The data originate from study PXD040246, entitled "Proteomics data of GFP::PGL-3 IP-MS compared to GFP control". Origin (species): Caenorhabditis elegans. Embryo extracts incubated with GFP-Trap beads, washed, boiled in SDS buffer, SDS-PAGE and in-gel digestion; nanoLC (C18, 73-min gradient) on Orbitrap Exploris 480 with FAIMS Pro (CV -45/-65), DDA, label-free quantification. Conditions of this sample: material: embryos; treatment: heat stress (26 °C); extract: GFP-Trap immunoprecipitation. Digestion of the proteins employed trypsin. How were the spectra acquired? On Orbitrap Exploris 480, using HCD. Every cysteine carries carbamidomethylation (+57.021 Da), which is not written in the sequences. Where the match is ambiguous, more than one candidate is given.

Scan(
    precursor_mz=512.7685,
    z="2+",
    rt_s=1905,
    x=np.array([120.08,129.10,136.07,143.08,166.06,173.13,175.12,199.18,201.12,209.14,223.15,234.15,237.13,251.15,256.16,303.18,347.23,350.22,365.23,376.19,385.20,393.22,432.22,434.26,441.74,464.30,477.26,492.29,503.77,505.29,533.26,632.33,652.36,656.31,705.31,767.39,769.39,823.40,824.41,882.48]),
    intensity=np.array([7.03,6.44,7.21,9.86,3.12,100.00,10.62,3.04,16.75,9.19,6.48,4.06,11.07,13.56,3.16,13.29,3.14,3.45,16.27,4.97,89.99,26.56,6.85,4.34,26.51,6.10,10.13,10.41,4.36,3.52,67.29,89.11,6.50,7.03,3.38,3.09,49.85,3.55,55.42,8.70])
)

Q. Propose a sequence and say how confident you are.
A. TVGDFASLSK (high, 99%)

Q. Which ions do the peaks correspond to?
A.
| m/z | ion |
|---|---|
| 234.15 | y2 |
| 347.23 | y3 |
| 434.26 | y4 |
| 505.29 | y5 |
| 652.36 | y6 |
| 767.39 | y7 |
| 824.41 | y8 |
| 201.12 | b2 |
| 129.10 | y1-H2O |
| 173.13 | a2 |
| 120.08 | immonium F |

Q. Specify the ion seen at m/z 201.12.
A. Peak m/z 201.12 -> b2: the first 2 residues (TV), charge 1+.

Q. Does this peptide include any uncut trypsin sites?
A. None were missed.

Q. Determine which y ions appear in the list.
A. y2, y3, y4, y5, y6, y7 and y8.

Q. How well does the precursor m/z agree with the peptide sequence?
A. The calculated m/z is 512.7691, so the error is -1.2 ppm.